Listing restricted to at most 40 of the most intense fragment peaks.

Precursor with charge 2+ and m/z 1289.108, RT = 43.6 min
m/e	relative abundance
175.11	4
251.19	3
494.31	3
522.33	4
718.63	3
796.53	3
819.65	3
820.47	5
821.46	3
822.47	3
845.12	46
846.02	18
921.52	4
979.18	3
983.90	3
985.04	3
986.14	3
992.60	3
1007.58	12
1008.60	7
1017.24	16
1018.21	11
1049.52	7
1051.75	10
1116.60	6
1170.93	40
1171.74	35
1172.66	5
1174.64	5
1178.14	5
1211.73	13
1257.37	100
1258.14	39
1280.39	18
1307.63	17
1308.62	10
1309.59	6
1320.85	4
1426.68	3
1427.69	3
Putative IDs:
1. QEPQGQEHQGGETHLAENRLYR (uncertain, 50%)
2. HLAAENRLTEMETMQSQLM(+15.99)AEK (outside chance, 10%)
3. anything else (uncertain, 40%)
Peak annotations (top candidate):
y1 175.11
b5-H2O 522.33
y14++ 822.47
y7 921.52
precursor-H2O++ 1280.39

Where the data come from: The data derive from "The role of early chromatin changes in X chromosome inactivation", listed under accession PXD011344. The sample under study is from Mus musculus. Recorded for this sample: strain: TX1072 female embryonic stem cell line or derived clone; material: embryonic stem cell nuclear extract; extract: anti-FLAG immunoprecipitation, on-bead digest. Peptides were produced with trypsin as the protease. Fragmentation by HCD; spectra measured on Orbitrap Fusion. MS2 resolution: low (0.5 m/z tolerance).